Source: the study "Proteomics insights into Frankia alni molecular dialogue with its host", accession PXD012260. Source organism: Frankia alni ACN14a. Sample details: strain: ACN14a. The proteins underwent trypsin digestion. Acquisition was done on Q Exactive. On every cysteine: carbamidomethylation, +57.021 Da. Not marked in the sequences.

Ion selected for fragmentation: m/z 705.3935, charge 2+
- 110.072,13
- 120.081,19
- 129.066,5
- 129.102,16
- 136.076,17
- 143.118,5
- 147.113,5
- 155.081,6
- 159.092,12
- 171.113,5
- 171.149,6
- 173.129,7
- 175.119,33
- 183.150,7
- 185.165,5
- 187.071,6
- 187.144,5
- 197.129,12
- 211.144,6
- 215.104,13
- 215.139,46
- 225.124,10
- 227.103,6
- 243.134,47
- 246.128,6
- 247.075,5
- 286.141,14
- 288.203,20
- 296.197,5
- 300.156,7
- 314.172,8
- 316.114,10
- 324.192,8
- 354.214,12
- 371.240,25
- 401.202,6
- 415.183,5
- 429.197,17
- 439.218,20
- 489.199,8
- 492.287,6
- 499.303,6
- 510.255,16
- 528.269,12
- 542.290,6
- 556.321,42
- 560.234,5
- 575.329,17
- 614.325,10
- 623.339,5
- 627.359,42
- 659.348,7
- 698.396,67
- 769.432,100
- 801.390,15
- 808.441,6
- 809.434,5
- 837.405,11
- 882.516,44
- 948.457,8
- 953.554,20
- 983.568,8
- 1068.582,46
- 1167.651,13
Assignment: ELVDALAAAGQPVR
Confidence: 99%
Modifications: none
Calculated monoisotopic mass: 1408.7674 Da
Bonds covered: 11 of 13
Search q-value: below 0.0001
Source protein: NmrA-like domain-containing protein (FRAAL5520, Q0REF7)
Measured neutral mass: 1408.772 Da
Stretches of unproven order: E1-L2, P12-V13
What each peak is: 175.119 y(1), 371.240 y(3), 499.303 y(4), 556.321 y(5), 627.359 y(6), 698.396 y(7), 769.432 y(8), 882.516 y(9), 953.554 y(10), 1068.582 y(11), 1167.651 y(12), 243.134 b(2), 528.269 b(5), 354.214 y(3)-NH3, 575.329 y(12)-H2O++, 225.124 b(2)-H2O, 324.192 b(3)-H2O, 439.218 b(4)-H2O, 510.255 b(5)-H2O, 623.339 b(6)-H2O, 215.139 a(2), 129.066 internal AG, 187.071 internal DA, 197.129 internal PV, 215.104 internal VD, 286.141 internal VDA, 300.156 internal DAL